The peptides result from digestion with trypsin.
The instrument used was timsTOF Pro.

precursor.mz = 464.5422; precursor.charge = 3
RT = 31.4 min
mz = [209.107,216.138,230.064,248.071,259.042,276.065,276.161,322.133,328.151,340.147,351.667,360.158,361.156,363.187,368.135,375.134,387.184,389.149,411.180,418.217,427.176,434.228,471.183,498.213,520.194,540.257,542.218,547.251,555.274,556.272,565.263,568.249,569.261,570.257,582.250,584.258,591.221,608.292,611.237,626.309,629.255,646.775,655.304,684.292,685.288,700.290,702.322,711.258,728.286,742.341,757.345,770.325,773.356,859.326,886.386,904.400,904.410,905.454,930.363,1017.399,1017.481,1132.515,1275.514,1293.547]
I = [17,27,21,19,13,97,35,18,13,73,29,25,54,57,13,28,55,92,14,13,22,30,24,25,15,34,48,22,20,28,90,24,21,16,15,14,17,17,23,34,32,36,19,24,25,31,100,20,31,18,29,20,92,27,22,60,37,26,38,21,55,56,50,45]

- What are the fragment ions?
  y4-NH3^2 209.107
y2 276.161
y6^2 351.667
internal-DLM 360.158
y3 363.187
b3 375.134
y7^2 387.184
internal-C(cam)DL 389.149
internal-AHMA 411.180
internal-HMAS 427.176
y4 434.228
internal-MAHM 471.183
y5-H2O 547.251
y5 565.263
y11^2 646.775
y6-NH3 685.288
y6 702.322
y7 773.356
y8-H2O 886.386
y8 904.400
y9 1017.481
y10 1132.515
y11-NH3 1275.514

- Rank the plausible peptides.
  1. VC(cam)DLMAHMASKE (confidence 99%)

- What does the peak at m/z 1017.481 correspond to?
  The ion y9 accounts for m/z 1017.481: the last 9 residues (LMAHMASKE), charge 1+.

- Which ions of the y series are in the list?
  y2, y3, y4, y5, y6, y7, y8, y9, y10 and y11.

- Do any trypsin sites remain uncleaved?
  Total missed: 1 (after K11).